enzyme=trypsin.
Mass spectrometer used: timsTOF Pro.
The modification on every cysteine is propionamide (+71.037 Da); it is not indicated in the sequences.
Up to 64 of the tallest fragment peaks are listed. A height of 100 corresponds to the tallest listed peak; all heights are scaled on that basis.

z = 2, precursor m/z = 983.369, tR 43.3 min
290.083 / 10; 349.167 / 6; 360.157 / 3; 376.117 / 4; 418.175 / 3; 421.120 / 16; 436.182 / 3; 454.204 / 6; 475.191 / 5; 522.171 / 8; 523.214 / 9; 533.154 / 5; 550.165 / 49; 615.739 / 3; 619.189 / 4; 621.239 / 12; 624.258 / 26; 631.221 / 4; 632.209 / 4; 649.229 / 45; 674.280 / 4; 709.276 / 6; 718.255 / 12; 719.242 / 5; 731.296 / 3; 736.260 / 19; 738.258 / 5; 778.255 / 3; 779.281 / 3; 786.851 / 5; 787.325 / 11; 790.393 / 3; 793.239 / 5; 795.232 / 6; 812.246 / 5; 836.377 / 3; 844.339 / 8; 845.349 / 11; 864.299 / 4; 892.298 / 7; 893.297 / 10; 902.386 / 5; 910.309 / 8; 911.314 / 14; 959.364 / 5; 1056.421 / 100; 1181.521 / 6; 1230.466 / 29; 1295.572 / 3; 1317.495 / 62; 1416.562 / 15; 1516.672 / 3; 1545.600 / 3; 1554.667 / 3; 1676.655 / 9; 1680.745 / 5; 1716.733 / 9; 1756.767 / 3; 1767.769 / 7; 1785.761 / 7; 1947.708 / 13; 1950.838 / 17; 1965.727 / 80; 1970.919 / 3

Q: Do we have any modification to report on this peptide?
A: Nope.

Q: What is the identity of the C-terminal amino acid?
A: Arginine [R].

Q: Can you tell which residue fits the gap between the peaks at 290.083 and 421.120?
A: Difference 131.037, in line with methionine (M) (residue mass 131.040).

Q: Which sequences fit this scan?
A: CDMEVSCPDGYTCCR [very high, 99%]

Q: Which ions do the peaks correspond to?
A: y2 = 349.167; y3 = 523.214; y4 = 624.258; y5 = 787.325; y6 = 844.339; y7 = 959.364; y8 = 1056.421; y9 = 1230.466; y9 2+ = 615.739; y10 = 1317.495; y11 = 1416.562; y12 = 1545.600; y13 = 1676.655; b2 = 290.083; b3 = 421.120; b4 = 550.165; b5 = 649.229; b6 = 736.260; b7 = 910.309; b5-H2O = 631.221; b6-H2O = 718.255; b7-H2O = 892.298; a4 = 522.171; a5 = 621.239; precursor = 1965.727; MEV internal = 360.157; DME internal = 376.117

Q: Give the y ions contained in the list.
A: y2, y3, y4, y5, y6, y7, y8, y9, y10, y11, y12 and y13.